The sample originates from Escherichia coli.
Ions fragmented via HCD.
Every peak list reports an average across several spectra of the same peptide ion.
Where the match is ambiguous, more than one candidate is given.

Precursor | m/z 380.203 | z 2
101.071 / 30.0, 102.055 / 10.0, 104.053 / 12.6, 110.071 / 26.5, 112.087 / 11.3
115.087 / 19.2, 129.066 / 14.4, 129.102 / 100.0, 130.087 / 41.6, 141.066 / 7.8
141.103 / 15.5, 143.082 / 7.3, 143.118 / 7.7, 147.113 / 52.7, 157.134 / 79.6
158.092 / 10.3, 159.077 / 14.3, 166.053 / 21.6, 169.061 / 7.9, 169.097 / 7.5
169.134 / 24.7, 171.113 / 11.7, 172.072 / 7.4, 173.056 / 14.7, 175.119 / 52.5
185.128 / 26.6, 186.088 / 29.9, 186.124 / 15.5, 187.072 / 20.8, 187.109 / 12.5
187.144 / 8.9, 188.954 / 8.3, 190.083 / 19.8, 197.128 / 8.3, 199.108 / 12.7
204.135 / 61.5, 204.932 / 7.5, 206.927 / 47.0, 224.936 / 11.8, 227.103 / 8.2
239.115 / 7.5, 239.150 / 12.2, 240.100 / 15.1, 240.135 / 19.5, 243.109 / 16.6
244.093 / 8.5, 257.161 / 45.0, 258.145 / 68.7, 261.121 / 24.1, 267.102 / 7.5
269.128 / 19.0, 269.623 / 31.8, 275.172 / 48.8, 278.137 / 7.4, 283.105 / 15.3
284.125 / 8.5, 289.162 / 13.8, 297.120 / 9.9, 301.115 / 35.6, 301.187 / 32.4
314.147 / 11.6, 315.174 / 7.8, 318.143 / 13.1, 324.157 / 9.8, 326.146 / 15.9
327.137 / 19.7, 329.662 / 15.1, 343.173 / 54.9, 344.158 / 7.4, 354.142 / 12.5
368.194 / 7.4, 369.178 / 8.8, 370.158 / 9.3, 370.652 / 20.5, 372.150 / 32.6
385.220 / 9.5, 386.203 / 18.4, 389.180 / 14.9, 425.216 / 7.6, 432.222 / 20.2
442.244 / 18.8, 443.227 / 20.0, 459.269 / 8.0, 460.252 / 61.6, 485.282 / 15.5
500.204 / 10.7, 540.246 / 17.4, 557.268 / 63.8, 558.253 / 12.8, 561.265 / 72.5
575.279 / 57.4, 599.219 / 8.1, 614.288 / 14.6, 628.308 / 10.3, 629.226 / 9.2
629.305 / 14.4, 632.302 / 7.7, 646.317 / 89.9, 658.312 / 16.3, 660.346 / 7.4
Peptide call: IADGQQK
Conf.: 0.99
Other contenders: none
PTMs: none; Formula: C31H54N10O12; Theoretical neutral mass: 758.3923 Da; Intensity explained: 43%; Bonds covered: 5 of 6; Organism: Escherichia coli; Order taken from the database: G4-Q5
Fragment ions: imm Q at 101.07, y1-H2O at 129.10, y1-NH3 at 130.09, y1 at 147.11, a2 at 157.13, b2 at 185.13, int ADG at 244.09, y2-H2O at 257.16, y2-NH3 at 258.15, y2 at 275.17, int DGQ at 301.12, int GQQ at 314.15, int ADGQ at 372.15, y3-H2O at 385.22, y3-NH3 at 386.20, y4-H2O at 442.24, y4-NH3 at 443.23, y4 at 460.25, y5-H2O at 557.27, y5-NH3 at 558.25, y5 at 575.28, y6-H2O at 628.31, y6 at 646.32